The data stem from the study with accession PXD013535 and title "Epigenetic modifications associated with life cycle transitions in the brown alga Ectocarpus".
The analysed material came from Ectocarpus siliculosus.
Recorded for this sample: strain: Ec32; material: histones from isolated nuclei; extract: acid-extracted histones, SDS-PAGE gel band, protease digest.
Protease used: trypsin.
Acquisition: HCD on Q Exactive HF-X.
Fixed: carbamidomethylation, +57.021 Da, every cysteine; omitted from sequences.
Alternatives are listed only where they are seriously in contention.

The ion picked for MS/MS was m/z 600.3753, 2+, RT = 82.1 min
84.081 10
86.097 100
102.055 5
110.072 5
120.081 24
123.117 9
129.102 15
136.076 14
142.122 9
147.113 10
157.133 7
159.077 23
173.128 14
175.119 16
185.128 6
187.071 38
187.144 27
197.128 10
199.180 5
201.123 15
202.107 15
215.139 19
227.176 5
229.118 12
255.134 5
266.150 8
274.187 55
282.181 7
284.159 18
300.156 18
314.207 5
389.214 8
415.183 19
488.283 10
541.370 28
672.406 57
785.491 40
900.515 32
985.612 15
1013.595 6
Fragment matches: immonium K-NH3 84.08; immonium L/I 86.10; y1-H2O 129.10; y1 147.11; internal-AL-CO 157.13; internal-SL-CO 173.13; internal-AL 185.13; a2 187.14; b2-H2O 197.13; internal-LL-CO 199.18; internal-SL 201.12; b2 215.14; internal-LL 227.18; internal-PAL 282.18; b3-H2O 284.16; internal-SLL 314.21; y5 541.37; y6 672.41; y7 785.49; y9 985.61
Putative peptide: LTSLLMPALLK (99%)
Mods: none | Chemical formula: C56H102N12O14S | Calculated mass: 1198.7359 Da | Mass error: +0.1 ppm | Intensity explained: 56% | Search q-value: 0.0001 | Measured neutral mass: 1198.736 Da
Probably mixed in: DALDLALVDVR/2 at m/z 600.34, with y1 175.12; b2 187.07; y2 274.19; b3 300.16; y3 389.21; b4 415.18; y4 488.28; y8 900.52; y9 1013.60